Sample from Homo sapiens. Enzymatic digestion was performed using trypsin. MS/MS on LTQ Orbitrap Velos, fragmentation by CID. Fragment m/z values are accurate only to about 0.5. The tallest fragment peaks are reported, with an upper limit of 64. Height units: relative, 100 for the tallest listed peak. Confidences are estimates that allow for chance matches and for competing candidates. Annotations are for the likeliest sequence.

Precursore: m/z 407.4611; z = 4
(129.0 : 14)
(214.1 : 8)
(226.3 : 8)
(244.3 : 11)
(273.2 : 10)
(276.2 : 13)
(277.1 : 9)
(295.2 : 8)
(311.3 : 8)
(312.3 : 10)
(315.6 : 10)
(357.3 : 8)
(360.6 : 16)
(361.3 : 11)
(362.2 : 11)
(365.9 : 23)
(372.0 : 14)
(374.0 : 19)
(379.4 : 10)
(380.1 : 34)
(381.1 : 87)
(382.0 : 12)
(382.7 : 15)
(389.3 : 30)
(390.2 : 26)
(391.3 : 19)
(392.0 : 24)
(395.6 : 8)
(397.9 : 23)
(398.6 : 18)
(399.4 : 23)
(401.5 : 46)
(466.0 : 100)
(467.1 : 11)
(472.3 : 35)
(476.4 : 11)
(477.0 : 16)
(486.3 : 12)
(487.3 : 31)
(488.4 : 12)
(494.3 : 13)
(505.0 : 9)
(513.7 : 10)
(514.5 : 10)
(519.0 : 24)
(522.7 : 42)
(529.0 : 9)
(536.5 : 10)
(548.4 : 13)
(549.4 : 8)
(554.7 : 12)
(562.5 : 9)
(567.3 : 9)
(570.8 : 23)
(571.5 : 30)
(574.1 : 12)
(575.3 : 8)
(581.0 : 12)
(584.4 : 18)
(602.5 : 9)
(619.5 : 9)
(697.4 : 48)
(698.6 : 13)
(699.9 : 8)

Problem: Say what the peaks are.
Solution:
y2	244.3
y8^2	466.0
y10^2	570.8
b3	374.0
b4	487.3
b5	584.4
b6	697.4
y2-18	226.3
y3 or y10^3	381.1
y9^2 or b9^2	522.7
b4 13C	488.4
b6 13C	698.6

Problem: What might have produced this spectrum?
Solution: M(+15.99)PELPLLPHDSHPK
Est. probability: 0.99

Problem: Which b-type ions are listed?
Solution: b3, b4, b5 and b6.

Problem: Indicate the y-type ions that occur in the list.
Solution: y2, y8 and y10.